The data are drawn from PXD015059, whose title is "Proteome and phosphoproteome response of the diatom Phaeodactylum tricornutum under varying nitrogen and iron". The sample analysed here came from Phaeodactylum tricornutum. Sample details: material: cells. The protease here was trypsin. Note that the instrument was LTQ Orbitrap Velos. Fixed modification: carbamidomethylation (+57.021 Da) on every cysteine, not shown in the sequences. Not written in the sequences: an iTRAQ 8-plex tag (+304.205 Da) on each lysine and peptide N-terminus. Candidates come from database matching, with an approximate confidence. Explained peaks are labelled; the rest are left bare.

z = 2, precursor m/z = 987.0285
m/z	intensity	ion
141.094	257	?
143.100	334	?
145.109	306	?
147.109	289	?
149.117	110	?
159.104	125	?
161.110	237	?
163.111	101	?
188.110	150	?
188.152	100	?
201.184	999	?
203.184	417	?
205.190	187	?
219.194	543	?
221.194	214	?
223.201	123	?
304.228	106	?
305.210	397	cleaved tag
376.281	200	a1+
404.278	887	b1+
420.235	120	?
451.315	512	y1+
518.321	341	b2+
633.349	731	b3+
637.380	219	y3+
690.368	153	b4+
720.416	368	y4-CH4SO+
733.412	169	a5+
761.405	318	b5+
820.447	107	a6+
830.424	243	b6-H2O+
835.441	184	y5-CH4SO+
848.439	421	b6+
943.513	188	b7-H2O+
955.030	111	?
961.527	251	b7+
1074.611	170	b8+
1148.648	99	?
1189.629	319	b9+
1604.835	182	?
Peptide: VNDGASLLDM[Oxidation]GEK (0.99)
Formula: C69[13C]14H141N21[15N]2O29S
Calculated mass: 1972.0397 Da
Error: +1.4 ppm
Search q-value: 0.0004
Source protein: Uncharacterized protein (PTTT1_LOCUS11819, A0A8J9S1M2)
Protein positions: 533-545
Species: Phaeodactylum tricornutum